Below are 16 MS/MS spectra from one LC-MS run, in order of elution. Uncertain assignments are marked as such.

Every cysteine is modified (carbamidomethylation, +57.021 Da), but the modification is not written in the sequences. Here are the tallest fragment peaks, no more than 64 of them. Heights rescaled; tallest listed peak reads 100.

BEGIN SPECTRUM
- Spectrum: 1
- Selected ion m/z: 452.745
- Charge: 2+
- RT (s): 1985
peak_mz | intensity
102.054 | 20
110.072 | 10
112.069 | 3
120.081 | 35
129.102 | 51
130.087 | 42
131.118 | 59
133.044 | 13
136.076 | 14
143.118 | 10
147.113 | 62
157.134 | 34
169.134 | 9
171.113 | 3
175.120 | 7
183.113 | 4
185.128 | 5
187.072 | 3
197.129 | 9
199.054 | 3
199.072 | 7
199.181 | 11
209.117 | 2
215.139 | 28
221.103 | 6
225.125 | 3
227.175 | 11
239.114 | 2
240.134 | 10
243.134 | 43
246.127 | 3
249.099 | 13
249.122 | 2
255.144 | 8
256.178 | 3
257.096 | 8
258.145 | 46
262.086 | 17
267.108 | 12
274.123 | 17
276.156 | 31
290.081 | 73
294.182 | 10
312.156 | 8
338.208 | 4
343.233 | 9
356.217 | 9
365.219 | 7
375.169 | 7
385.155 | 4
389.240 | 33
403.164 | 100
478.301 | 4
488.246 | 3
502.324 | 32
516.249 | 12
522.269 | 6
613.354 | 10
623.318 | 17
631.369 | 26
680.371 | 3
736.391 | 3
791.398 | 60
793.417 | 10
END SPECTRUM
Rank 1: LCELLEK (high, 99%)
Monoisotopic mass: 903.4736 Da
Order not shown by the fragments: none
Labelled peaks: {"102.054": "immonium E", "129.102": "y1-H2O", "130.087": "y1-NH3", "133.044": "immonium C(cam)", "147.113": "y1", "199.181": "int LL-CO", "215.139": "int EL-CO", "225.125": "int EL-H2O", "227.175": "int LL", "243.134": "int EL", "246.127": "a2", "258.145": "y2-H2O", "262.086": "int CE-CO", "274.123": "b2", "276.156": "y2", "290.081": "int CE", "338.208": "int ELL-H2O", "356.217": "int ELL", "375.169": "a3", "385.155": "b3-H2O", "389.240": "y3", "403.164": "b3", "502.324": "y4", "516.249": "b4", "613.354": "y5-H2O", "631.369": "y5", "791.398": "y6"}

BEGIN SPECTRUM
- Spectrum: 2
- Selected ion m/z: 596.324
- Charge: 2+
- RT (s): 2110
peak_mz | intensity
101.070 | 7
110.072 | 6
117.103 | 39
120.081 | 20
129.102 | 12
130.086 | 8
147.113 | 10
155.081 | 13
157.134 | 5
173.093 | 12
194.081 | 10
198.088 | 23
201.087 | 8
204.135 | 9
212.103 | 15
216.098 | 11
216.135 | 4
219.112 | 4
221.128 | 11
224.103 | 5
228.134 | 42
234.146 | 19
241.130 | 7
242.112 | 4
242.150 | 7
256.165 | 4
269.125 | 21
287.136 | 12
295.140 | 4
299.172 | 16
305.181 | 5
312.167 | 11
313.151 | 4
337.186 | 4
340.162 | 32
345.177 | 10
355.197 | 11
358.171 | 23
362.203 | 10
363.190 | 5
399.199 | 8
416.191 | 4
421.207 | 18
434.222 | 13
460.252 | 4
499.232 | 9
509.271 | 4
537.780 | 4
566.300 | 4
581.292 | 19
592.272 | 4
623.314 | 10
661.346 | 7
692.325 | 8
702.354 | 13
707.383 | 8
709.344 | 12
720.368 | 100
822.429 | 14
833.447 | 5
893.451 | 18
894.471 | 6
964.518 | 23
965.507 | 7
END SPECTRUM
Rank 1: VQAAIQFAESK (high, 99%)
Monoisotopic mass: 1190.6295 Da
Order not shown by the fragments: V1-Q2
Labelled peaks: {"101.070": "immonium Q", "120.081": "immonium F", "129.102": "y1-H2O", "130.086": "y1-NH3", "147.113": "y1", "216.135": "y2-H2O", "228.134": "b2", "234.146": "y2", "256.165": "int AAI", "299.172": "b3", "345.177": "y3-H2O", "363.190": "y3", "434.222": "y4", "460.252": "int AIQF", "537.780": "y10-H2O++", "581.292": "y5", "692.325": "y6-NH3", "709.344": "y6", "822.429": "y7", "964.518": "y9"}

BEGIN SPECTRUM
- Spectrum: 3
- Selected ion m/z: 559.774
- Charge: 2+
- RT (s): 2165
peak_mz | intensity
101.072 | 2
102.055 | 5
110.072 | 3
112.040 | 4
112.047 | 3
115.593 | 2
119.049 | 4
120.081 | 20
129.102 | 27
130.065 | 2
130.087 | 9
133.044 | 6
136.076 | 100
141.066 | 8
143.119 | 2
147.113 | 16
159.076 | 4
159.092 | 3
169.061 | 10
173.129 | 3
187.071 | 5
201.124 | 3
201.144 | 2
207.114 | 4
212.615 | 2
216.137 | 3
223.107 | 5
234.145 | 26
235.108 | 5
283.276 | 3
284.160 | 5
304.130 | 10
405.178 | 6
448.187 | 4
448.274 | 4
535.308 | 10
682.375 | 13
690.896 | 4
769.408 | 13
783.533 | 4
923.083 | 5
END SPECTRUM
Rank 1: EGYSFSTISK (high, 99%)
Monoisotopic mass: 1117.5292 Da
Order not shown by the fragments: E1-G2, T7-I8
Labelled peaks: {"102.055": "a1", "120.081": "immonium F", "129.102": "y1-H2O", "130.087": "y1-NH3", "136.076": "immonium Y", "147.113": "y1", "159.076": "a2", "169.061": "b2-H2O", "173.129": "int IS-CO", "187.071": "b2", "201.124": "int IS", "207.114": "int SF-CO", "216.137": "y2-H2O", "234.145": "y2", "235.108": "int SF", "448.274": "y4", "535.308": "y5", "682.375": "y6", "769.408": "y7"}

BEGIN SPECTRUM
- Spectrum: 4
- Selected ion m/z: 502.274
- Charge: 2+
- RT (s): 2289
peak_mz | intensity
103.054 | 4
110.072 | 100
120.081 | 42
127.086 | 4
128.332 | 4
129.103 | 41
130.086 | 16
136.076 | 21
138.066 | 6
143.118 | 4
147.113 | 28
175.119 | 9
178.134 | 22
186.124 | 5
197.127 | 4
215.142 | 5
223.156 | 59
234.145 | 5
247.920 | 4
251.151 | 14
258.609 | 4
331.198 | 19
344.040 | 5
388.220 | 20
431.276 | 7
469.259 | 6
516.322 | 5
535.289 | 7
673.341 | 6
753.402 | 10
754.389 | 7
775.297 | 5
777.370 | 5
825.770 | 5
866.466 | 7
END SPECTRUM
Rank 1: HIAFFGPSK (high, 99%)
Monoisotopic mass: 1002.5287 Da
Order not shown by the fragments: H1-I2, A3-F4
Labelled peaks: {"110.072": "immonium H", "120.081": "immonium F", "129.103": "y1-H2O", "130.086": "y1-NH3", "147.113": "y1", "223.156": "a2", "234.145": "y2", "251.151": "b2", "331.198": "y3", "388.220": "y4", "469.259": "b4", "535.289": "y5", "673.341": "b6", "753.402": "y7"}

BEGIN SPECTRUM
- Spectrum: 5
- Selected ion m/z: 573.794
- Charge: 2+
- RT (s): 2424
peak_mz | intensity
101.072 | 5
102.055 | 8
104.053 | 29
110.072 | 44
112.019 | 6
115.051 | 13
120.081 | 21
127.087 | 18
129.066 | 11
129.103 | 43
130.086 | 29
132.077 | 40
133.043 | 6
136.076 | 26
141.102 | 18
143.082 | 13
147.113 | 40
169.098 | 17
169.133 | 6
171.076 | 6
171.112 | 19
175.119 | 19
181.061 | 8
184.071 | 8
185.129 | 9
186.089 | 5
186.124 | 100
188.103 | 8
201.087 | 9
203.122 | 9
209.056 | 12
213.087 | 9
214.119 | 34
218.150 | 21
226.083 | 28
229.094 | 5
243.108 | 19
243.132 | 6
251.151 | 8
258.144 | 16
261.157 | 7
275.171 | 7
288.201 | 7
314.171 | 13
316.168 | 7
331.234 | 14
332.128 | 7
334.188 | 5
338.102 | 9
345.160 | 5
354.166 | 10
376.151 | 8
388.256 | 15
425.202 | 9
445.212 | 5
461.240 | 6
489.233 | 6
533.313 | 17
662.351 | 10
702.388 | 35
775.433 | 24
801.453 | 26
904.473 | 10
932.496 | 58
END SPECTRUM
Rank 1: NQELEAMLAK (high, 99%)
Monoisotopic mass: 1145.5751 Da
Order not shown by the fragments: N1-Q2, A6-M7
Labelled peaks: {"101.072": "immonium Q", "102.055": "immonium E", "104.053": "immonium M", "129.103": "y1-H2O", "130.086": "y1-NH3", "147.113": "y1", "218.150": "y2", "226.083": "b2-NH3", "243.108": "b2", "314.171": "int LEA", "316.168": "int AML", "331.234": "y3", "332.128": "int EAM", "445.212": "int LEAM", "533.313": "y5", "662.351": "y6", "775.433": "y7", "904.473": "y8"}

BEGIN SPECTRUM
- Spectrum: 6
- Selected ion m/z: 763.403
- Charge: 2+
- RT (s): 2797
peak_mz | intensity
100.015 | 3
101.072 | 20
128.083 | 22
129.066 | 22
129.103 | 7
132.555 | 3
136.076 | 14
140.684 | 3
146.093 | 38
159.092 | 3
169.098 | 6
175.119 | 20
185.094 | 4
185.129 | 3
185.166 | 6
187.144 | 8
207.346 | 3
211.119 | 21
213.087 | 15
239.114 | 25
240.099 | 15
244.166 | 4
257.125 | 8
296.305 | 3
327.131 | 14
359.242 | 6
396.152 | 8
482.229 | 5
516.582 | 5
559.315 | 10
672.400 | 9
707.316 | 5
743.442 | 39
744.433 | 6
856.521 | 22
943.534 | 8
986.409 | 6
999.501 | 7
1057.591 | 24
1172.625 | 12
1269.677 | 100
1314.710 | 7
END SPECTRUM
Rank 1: QQPDNSIALAELAR (high, 99%)
Monoisotopic mass: 1524.7896 Da
Order not shown by the fragments: N5-S6, A10-E11, L12-A13
Labelled peaks: {"101.072": "a1", "175.119": "y1", "185.129": "int IA", "213.087": "int PD", "239.114": "b2-H2O", "240.099": "b2-NH3", "257.125": "b2", "327.131": "int PDN", "359.242": "y3", "559.315": "y5", "672.400": "y6", "743.442": "y7", "856.521": "y8", "1057.591": "y10", "1172.625": "y11", "1269.677": "y12"}

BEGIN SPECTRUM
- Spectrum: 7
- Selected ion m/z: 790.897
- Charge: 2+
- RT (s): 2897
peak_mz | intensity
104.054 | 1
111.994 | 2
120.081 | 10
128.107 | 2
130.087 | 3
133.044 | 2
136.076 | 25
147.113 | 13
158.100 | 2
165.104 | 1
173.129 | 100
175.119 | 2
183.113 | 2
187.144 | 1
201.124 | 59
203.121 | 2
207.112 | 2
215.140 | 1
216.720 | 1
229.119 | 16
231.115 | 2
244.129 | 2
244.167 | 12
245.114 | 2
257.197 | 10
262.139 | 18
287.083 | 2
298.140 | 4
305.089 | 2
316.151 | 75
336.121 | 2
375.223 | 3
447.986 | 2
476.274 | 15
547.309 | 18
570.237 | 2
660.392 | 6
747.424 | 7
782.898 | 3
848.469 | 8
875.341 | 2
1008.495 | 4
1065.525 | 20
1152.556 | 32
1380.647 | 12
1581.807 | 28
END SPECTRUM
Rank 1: SIDLSGCTSLATIDK (high, 99%)
Monoisotopic mass: 1579.7763 Da
Order not shown by the fragments: S1-I2
Labelled peaks: {"130.087": "y1-NH3", "133.044": "immonium C(cam)", "147.113": "y1", "173.129": "a2", "183.113": "b2-H2O", "187.144": "int TI-CO", "201.124": "b2", "215.140": "int TI", "229.119": "int ID", "244.129": "y2-H2O", "245.114": "y2-NH3", "262.139": "y2", "287.083": "int SGC-H2O", "298.140": "b3-H2O", "305.089": "int SGC", "316.151": "b3", "375.223": "y3", "476.274": "y4", "547.309": "y5", "660.392": "y6", "747.424": "y7", "848.469": "y8", "1008.495": "y9", "1065.525": "y10", "1152.556": "y11"}

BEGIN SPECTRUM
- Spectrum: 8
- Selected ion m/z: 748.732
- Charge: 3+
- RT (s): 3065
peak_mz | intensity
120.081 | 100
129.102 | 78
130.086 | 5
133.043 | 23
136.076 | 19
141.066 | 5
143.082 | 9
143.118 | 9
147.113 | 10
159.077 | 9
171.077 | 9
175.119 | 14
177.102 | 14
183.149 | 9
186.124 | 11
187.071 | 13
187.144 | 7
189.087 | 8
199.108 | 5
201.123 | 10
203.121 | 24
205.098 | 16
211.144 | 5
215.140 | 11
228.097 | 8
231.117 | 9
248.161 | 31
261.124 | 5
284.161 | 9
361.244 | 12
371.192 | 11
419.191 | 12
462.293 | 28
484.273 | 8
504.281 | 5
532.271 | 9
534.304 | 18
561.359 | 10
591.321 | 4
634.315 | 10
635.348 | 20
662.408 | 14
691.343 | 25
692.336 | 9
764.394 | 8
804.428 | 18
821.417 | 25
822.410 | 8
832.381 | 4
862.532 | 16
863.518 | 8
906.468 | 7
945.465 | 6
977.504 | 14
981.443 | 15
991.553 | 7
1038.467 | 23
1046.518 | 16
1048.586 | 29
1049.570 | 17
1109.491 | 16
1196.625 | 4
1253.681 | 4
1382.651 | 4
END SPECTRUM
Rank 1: SGKPTYGISTGFGELSTVTITK (high, 99%)
Monoisotopic mass: 2243.1685 Da
Order not shown by the fragments: S1-Y6, S9-F12, L15-S16
Labelled peaks: {"120.081": "immonium F", "129.102": "y1-H2O", "130.086": "y1-NH3", "136.076": "immonium Y", "147.113": "y1", "248.161": "y2", "361.244": "y3", "419.191": "int PTYG", "462.293": "y4", "561.359": "y5", "634.315": "b6", "662.408": "y6", "691.343": "b7", "804.428": "b8", "862.532": "y8", "977.504": "y19-H2O++", "991.553": "y9", "1048.586": "y10", "1382.651": "b14"}

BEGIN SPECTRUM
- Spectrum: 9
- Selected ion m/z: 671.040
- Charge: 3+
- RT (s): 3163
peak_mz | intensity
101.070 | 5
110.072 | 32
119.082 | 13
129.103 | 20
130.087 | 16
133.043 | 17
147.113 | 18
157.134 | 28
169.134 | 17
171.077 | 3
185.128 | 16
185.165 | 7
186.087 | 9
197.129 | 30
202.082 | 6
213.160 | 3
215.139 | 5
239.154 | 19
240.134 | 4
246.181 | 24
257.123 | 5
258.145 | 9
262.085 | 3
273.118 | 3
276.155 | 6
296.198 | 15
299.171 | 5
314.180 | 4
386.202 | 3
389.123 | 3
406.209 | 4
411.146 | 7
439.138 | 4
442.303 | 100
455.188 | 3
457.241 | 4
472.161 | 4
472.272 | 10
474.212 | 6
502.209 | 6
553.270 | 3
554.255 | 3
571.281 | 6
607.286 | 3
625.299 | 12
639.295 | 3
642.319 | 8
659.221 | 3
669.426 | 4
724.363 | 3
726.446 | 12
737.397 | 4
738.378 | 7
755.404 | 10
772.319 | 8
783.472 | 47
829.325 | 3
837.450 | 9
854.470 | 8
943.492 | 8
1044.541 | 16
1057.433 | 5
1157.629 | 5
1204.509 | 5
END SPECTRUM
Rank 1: ALSNAGQIVITCGGGGIPVVK (high, 99%)
Monoisotopic mass: 2010.0932 Da
Order not shown by the fragments: A1-L2, S3-N4, G6-Q7, G15-I17, P18-V19
Labelled peaks: {"101.070": "immonium Q", "129.103": "y1-H2O", "130.087": "y1-NH3", "133.043": "immonium C(cam)", "147.113": "y1", "157.134": "a2", "169.134": "int PV-CO", "185.128": "b2", "185.165": "int IV-CO", "186.087": "int NA", "197.129": "int PV", "202.082": "int SN", "213.160": "int IV", "215.139": "int IT", "246.181": "y2", "257.123": "int AGQ", "262.085": "int TC", "273.118": "int SNA", "296.198": "int PVV", "299.171": "int GQI", "386.202": "b4", "442.303": "y4", "457.241": "b5", "625.299": "b7-NH3", "642.319": "b7", "669.426": "y7", "726.446": "y8", "737.397": "b8-H2O", "738.378": "b8-NH3", "755.404": "b8", "783.472": "y9", "837.450": "b9-NH3", "854.470": "b9", "943.492": "y10", "1044.541": "y11", "1157.629": "y12"}

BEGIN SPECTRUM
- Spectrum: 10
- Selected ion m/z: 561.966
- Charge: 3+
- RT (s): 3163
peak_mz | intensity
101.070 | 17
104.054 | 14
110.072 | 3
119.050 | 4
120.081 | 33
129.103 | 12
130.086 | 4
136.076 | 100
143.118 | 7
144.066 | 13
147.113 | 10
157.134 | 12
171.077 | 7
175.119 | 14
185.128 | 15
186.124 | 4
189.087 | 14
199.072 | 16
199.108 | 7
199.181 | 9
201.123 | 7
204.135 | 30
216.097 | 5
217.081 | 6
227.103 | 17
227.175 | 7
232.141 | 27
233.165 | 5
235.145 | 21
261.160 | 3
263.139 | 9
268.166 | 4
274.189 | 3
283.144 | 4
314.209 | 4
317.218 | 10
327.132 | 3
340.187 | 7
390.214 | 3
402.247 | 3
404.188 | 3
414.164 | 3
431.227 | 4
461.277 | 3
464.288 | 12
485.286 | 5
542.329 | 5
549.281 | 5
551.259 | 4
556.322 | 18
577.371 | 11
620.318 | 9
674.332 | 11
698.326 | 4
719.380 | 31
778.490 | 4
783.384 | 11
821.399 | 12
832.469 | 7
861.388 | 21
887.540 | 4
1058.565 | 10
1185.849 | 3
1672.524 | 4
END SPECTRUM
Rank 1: IAITYPEIYAM(ox)QVR (high, 98%)
Monoisotopic mass: 1682.8702 Da
Order not shown by the fragments: I1-A2, I3-I8
Labelled peaks: {"101.070": "immonium Q", "104.054": "immonium M", "136.076": "immonium Y", "157.134": "a2", "175.119": "y1", "185.128": "b2", "274.189": "y2", "340.187": "int PEI", "402.247": "y3", "485.286": "y4-CH4SO", "549.281": "y4", "556.322": "y5-CH4SO", "620.318": "y5", "783.384": "y6", "832.469": "y7-CH4SO", "1058.565": "y9-CH4SO"}
Probably co-isolated: YVYFFGDGR [z=2] - y2 232.141, b2 263.139, y4 404.188, y5 551.259, y6 698.326, y7 861.388

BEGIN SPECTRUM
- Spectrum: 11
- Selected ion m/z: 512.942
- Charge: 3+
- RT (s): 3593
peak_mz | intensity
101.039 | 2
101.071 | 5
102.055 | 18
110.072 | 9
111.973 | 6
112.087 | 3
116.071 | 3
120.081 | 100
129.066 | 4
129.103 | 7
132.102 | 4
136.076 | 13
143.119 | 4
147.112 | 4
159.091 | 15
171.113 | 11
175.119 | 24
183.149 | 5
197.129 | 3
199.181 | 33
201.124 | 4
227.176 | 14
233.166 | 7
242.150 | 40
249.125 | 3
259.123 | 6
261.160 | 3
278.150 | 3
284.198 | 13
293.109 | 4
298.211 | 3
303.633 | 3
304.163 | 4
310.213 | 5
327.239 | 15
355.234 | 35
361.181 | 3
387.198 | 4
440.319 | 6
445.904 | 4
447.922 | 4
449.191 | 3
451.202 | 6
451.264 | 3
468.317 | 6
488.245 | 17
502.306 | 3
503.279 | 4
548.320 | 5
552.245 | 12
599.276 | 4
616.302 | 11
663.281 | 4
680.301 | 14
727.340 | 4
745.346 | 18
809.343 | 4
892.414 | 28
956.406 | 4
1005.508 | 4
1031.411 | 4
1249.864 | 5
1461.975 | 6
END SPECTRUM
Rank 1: ILGAILFEQTM(ox)ER (high, 99%)
Monoisotopic mass: 1535.8018 Da
Order not shown by the fragments: none
Labelled peaks: {"101.071": "immonium Q", "102.055": "immonium E", "112.087": "immonium R-NH3", "120.081": "immonium F", "129.066": "int GA", "143.119": "int LG-CO", "171.113": "int LG", "175.119": "y1", "199.181": "a2", "227.176": "b2", "233.166": "int LF-CO", "242.150": "int LGA", "261.160": "int LF", "284.198": "b3", "298.211": "int AIL", "304.163": "y2", "327.239": "a4", "355.234": "b4", "387.198": "y3-CH4SO", "451.202": "y3", "468.317": "b5", "488.245": "y4-CH4SO", "552.245": "y4", "616.302": "y5-CH4SO", "663.281": "y5-NH3", "680.301": "y5", "745.346": "y6-CH4SO", "809.343": "y6", "892.414": "y7-CH4SO", "956.406": "y7", "1005.508": "y8-CH4SO"}

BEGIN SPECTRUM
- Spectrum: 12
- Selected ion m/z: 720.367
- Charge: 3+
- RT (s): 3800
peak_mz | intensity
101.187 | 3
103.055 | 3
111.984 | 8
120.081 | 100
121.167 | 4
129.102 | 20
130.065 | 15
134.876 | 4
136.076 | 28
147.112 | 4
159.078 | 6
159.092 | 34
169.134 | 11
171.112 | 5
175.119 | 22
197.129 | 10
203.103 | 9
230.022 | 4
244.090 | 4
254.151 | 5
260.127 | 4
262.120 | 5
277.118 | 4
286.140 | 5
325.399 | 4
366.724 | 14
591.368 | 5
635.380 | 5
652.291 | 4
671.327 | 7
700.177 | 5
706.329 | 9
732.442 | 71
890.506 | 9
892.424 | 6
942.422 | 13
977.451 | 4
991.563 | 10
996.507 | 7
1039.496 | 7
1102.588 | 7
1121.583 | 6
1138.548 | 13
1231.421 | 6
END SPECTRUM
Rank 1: KELGDYWFETGTPTFLVR (fairly high, 90%)
Monoisotopic mass: 2158.0735 Da
Order not shown by the fragments: K1-Y6, G11-T12, T14-V17
Labelled peaks: {"120.081": "immonium F", "136.076": "immonium Y", "159.078": "int TG", "159.092": "immonium W", "171.112": "int LG", "175.119": "y1", "260.127": "int TGT", "277.118": "int FE", "286.140": "int LGD", "366.724": "y6++", "635.380": "y5", "706.329": "b6", "732.442": "y6", "890.506": "y8", "892.424": "b7", "991.563": "y9", "1039.496": "b8", "1102.588": "y10-H2O"}

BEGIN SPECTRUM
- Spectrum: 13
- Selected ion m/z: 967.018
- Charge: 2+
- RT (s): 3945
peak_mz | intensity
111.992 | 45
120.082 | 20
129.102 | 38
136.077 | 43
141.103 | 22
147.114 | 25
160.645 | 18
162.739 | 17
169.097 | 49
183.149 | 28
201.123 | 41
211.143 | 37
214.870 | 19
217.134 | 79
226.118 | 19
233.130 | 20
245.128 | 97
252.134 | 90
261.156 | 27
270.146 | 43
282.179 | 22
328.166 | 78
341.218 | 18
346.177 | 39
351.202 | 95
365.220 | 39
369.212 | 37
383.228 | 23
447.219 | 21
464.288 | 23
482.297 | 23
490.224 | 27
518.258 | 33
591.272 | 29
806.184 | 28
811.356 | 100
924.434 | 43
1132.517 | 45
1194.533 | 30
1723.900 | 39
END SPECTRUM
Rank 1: IPATVITEIALGYTNNDK (high, 99%)
Monoisotopic mass: 1932.0204 Da
Order not shown by the fragments: I1-P2, I6-A10, G12-Y13, N15-D17
Labelled peaks: {"129.102": "y1-H2O", "136.077": "immonium Y", "147.114": "y1", "183.149": "a2", "211.143": "b2", "252.134": "int PAT-H2O", "270.146": "int PAT", "282.179": "b3", "365.220": "b4-H2O", "369.212": "int PATV", "383.228": "b4", "464.288": "b5-H2O", "482.297": "b5", "490.224": "y4", "591.272": "y5", "811.356": "y7", "924.434": "y8"}

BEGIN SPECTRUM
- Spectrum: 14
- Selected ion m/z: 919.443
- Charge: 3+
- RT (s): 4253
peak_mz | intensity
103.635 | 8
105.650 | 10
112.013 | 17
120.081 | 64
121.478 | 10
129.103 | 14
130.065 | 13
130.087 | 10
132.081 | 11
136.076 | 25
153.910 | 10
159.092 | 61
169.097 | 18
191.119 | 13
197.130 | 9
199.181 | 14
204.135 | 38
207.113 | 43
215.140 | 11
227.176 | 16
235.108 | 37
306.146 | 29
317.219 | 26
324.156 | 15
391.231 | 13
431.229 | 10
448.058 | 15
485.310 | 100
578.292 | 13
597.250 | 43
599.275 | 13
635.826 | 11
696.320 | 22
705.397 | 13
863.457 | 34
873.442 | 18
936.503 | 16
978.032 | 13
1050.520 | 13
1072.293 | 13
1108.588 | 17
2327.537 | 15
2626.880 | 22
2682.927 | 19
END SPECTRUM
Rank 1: SFLTFAESEPPEGTDVWSAGYPALGK (low, 60%)
Labelled peaks: {"120.081": "immonium F", "129.103": "y1-H2O", "130.087": "y1-NH3", "136.076": "immonium Y", "159.092": "immonium W", "169.097": "int PA", "197.130": "int LT-H2O", "204.135": "y2", "207.113": "a2", "215.140": "int LT", "235.108": "b2", "306.146": "int EPP-H2O", "317.219": "y3", "324.156": "int EPP", "431.229": "b4-H2O", "485.310": "y5", "578.292": "b5-H2O", "597.250": "int PPEGTD", "705.397": "y7", "863.457": "y9"}

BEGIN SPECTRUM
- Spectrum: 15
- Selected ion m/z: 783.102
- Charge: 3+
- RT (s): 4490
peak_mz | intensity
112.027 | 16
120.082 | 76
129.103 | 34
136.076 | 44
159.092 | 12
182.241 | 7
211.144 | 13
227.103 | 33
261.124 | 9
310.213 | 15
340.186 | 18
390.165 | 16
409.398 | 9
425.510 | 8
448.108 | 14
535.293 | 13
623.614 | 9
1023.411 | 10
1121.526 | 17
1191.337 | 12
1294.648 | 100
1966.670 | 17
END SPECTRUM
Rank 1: YPEILPLVKPYDVWVGGVFR (low, 60%)
Labelled peaks: {"120.082": "immonium F", "136.076": "immonium Y", "159.092": "immonium W", "211.144": "int LP", "227.103": "int PE", "261.124": "b2", "310.213": "int PLV", "340.186": "int PEI", "390.165": "b3", "535.293": "y5", "1294.648": "y11"}

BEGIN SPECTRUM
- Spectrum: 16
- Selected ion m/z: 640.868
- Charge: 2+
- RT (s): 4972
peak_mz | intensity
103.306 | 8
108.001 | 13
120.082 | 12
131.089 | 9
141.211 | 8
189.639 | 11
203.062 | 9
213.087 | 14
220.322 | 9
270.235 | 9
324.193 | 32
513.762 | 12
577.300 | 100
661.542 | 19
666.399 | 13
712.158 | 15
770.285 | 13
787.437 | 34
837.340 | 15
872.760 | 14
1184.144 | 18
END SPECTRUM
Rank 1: (pyro)-QVLGIPIPDFAK (fairly high, 90%)
Monoisotopic mass: 1279.7176 Da
Order not shown by the fragments: Q1-L3, G4-I5, P6-I7, P8-K12
Labelled peaks: {"120.082": "immonium F", "213.087": "int PD", "324.193": "b3", "577.300": "y5", "787.437": "y7"}

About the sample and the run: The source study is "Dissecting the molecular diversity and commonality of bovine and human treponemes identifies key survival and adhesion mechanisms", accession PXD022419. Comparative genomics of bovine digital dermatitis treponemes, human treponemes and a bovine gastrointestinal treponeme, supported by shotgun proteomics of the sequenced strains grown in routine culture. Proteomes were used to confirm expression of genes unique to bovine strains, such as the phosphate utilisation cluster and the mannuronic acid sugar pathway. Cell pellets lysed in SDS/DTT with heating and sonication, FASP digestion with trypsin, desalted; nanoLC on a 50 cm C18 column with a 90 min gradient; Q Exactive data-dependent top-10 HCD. Conditions of this sample: organism: Treponema pedis; material: cell pellet. Peptides were generated by digestion with trypsin. Data were collected on Q Exactive.